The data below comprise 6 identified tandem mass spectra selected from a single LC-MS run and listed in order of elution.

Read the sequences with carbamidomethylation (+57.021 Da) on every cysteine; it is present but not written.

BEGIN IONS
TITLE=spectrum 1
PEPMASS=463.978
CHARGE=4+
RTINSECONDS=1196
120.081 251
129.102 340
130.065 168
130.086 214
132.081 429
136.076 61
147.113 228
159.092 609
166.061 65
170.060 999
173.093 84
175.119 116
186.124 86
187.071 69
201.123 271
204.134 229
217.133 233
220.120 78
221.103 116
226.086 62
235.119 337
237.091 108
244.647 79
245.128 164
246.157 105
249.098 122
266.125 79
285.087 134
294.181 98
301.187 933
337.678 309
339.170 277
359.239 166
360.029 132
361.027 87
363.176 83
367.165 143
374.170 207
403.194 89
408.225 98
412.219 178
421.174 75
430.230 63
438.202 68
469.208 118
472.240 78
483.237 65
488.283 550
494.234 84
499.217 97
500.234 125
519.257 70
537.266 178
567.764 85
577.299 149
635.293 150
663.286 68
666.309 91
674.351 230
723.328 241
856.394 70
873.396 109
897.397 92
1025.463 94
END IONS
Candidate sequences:
- WDLQHPHQHPFEPGK	90%
Fragment annotation:
120.081 Imm-F
129.102 y1-H2O
130.086 y1-NH3
147.113 y1
159.092 Imm-W
186.124 y2-H2O
204.134 y2
301.187 y3
337.678 y6++
363.176 int. QHP
374.170 int. PFE
412.219 y4-H2O
430.230 y4
494.234 int. DLQH
500.234 int. QHPH
577.299 y5
663.286 b5-NH3
674.351 y6
897.397 b7-NH3
1025.463 b8-NH3

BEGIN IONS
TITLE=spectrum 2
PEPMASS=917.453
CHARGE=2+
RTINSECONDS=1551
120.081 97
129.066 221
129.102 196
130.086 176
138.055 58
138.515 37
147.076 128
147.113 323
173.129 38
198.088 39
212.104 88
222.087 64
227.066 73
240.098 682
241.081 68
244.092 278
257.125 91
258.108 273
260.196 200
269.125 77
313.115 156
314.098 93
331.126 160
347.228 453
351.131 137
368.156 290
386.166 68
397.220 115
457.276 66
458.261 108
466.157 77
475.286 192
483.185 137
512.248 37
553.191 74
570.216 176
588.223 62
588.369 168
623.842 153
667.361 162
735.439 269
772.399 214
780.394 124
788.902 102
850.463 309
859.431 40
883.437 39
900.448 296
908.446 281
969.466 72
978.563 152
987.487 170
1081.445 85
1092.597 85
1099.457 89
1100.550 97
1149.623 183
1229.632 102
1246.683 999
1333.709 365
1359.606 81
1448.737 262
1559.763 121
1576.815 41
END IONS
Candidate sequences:
- EQQDSPGNKDFLQSLK	99%
Fragment annotation:
120.081 Imm-F
129.102 y1-H2O
130.086 y1-NH3
147.113 y1
240.098 b2-H2O
241.081 b2-NH3
244.092 int. QD
257.125 int. QQ
258.108 b2
260.196 y2
269.125 int. PGN
313.115 int. QDS-H2O
331.126 int. QDS
347.228 y3
368.156 b3-H2O
386.166 b3
397.220 int. PGNK
457.276 y4-H2O
458.261 y4-NH3
475.286 y4
483.185 b4-H2O
512.248 int. PGNKD
570.216 b5-H2O
588.223 b5
588.369 y5
623.842 y11++
667.361 y12++
735.439 y6
780.394 y14-NH3++
788.902 y14++
850.463 y7
908.446 precursor-H2O++
978.563 y8
1081.445 b10-H2O
1092.597 y9
1099.457 b10
1149.623 y10
1246.683 y11
1333.709 y12
1359.606 b12
1448.737 y13
1559.763 y14-NH3
1576.815 y14

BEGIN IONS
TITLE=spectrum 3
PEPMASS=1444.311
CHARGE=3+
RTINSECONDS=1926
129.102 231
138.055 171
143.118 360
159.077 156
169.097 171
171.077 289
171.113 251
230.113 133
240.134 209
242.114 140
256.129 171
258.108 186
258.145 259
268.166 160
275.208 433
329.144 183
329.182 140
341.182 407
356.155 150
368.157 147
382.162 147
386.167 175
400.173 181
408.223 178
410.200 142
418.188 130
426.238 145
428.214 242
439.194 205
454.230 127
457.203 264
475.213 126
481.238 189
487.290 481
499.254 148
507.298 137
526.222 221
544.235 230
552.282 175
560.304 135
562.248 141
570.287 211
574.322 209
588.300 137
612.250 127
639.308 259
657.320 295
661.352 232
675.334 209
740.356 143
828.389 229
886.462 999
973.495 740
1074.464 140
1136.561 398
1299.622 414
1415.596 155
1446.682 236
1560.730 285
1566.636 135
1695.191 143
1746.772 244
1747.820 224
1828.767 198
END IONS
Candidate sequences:
- GISTSAASPAVGTVGMDMDEDDDFSKWNFYYSPQSSPDKK	90%
Fragment annotation:
129.102 y1-H2O
143.118 a2
159.077 int. SA
169.097 int. PA
171.113 b2
230.113 int. SAA
240.134 b3-H2O
256.129 int. ASP
258.145 b3
268.166 int. PAV
275.208 y2
329.182 int. AVGT
341.182 b4-H2O
426.238 int. PAVGT
428.214 b5-H2O
487.290 y4
499.254 b6-H2O
560.304 a7
570.287 b7-H2O
574.322 y5
588.300 b7
657.320 b8-H2O
661.352 y6
675.334 b8
886.462 y8
973.495 y9
1136.561 y10
1299.622 y11
1446.682 y12
1560.730 y13
1566.636 y26++

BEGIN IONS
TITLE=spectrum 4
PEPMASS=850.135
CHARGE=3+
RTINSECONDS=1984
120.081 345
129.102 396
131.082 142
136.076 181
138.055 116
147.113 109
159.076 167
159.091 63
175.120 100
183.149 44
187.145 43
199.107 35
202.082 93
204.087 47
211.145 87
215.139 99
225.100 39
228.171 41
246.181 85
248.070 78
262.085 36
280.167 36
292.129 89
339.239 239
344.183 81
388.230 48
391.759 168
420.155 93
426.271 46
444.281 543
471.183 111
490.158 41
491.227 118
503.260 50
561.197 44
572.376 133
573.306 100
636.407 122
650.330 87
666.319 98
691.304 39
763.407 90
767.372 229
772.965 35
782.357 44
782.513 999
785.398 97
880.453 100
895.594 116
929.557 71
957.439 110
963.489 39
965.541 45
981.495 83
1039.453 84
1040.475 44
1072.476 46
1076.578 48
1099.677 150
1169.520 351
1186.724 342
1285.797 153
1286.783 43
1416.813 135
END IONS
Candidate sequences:
- SASNM(+15.99)AIVDVKMVSGFIPLKPTVK	99%
Fragment annotation:
120.081 Imm-F
129.102 y1-H2O
131.082 a2
147.113 y1
159.076 b2
183.149 int. IP-CO
199.107 int. PT
202.082 int. SN
211.145 int. IP
228.171 y2-H2O
246.181 y2
262.085 int. NM(+15.99)
292.129 int. SGF
339.239 int. PLK
391.759 y7++
420.155 int. ASNM(+15.99)
426.271 y4-H2O
444.281 y4
490.158 b5-NH3
561.197 b6-NH3
572.376 y5
636.407 int. PLKPTV
691.304 b7
772.965 y14++
782.513 y7
895.594 y8
929.557 y17++
1099.677 y10
1186.724 y11
1285.797 y12
1416.813 y13

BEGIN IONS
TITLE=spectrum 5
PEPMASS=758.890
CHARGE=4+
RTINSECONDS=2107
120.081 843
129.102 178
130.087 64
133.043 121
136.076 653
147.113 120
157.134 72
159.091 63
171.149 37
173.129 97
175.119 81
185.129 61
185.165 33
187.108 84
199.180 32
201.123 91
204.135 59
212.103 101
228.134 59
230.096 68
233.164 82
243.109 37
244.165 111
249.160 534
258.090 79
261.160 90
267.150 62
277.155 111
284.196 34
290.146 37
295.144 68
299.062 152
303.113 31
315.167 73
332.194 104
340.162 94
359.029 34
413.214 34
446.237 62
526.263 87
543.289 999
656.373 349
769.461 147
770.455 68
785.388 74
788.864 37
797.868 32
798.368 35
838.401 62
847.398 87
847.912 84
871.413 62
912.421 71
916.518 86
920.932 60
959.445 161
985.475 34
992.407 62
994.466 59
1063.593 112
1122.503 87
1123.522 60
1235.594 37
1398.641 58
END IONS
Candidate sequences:
- YLPCSVLRMDYKGDATVFFILPNQGK	90%
Fragment annotation:
120.081 Imm-F
129.102 y1-H2O
130.087 y1-NH3
133.043 Imm-C(cam)
136.076 Imm-Y
147.113 y1
173.129 int. TV-CO
187.108 y2-NH3
201.123 int. TV
204.135 y2
212.103 int. PN
230.096 int. PC-CO
233.164 int. FI-CO
243.109 int. NQ
249.160 a2
258.090 int. PC
261.160 int. FI
267.150 int. FF-CO
277.155 b2
295.144 int. FF
315.167 y3-NH3
332.194 y3
340.162 int. PNQ
446.237 y4
526.263 y5-NH3
543.289 y5
656.373 y6
769.461 y7
916.518 y8
985.475 b17++
1063.593 y9
1235.594 b10
1398.641 b11

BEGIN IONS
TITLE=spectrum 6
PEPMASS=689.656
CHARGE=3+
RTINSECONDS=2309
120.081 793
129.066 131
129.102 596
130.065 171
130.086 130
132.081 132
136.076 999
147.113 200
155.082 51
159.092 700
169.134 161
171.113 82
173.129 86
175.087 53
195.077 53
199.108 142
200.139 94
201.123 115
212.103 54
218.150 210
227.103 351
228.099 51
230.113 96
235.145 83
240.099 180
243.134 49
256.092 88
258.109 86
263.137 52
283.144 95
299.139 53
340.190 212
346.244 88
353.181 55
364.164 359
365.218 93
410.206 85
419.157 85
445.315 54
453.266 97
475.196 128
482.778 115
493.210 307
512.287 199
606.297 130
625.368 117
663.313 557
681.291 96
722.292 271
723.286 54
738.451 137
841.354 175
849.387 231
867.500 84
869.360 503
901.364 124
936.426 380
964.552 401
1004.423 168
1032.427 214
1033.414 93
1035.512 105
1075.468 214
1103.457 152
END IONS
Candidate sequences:
- DGTYYVYGIVSWGLECGK	90%
Fragment annotation:
129.102 y1-H2O
130.086 y1-NH3
136.076 Imm-Y
147.113 y1
159.092 Imm-W
256.092 b3-H2O
364.164 y3
419.157 b4-H2O
475.196 y4-H2O
493.210 y4
606.297 y5
663.313 y6
681.291 b6-H2O
849.387 y7
901.364 b8-H2O
936.426 y8
1035.512 y9

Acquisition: Origin (species): Homo sapiens. Serum proteomes were profiled longitudinally in mother-infant dyads with HLA-conferred type 1 diabetes susceptibility, where infants were weaned to extensively hydrolyzed or regular infant formula. Maternal samples were taken in pregnancy, at delivery and postpartum, and infant samples from cord blood onward, to study feeding effects, dyad correlations and perinatal and age-related changes. Serum diluted in 8 M urea, reduced (DTT), alkylated (IAA), trypsin digested, SepPak desalted; 500 ng on EASY-nLC 1200 with 40 cm C18 column, Q Exactive HF, data-dependent top-15 HCD. Sample details: material: serum; clinical group: HLA-conferred type 1 diabetes risk. The digesting enzyme was trypsin. Fragmentation by HCD; spectra measured on Q Exactive HF.